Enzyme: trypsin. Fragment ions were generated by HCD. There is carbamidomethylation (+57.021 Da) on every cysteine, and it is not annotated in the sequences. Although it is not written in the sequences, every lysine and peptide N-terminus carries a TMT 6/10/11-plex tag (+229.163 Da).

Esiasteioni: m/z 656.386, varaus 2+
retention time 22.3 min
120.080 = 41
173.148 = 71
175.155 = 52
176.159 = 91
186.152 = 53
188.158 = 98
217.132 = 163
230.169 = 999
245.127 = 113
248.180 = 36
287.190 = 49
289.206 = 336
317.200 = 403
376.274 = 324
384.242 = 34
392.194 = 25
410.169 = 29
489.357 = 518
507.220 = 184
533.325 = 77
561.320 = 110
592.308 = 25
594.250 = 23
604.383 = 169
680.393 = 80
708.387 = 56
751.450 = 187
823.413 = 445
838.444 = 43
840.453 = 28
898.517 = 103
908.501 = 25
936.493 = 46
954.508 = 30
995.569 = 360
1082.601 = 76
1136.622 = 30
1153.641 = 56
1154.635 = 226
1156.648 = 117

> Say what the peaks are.
120.080	F immonium
217.132	int. PF-CO
230.169	intact tag
245.127	int. PF
289.206	a1+
317.200	b1+
376.274	y1+
392.194	int. PFF
410.169	int. FFD
489.357	y2+
507.220	int. PFFD
533.325	a3+
561.320	b3+
604.383	y3+
680.393	a4+
708.387	b4+
751.450	y4+
823.413	b5+
898.517	y5+
908.501	a6+
936.493	b6+
995.569	y6+

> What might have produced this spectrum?
SPFFDIK, confident

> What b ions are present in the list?
b1, b3, b4, b5 and b6.

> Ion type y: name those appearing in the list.
y1, y2, y3, y4, y5 and y6.

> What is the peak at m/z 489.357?
m/z 489.357 = y2+; the last 2 residues (IK), charge 1+.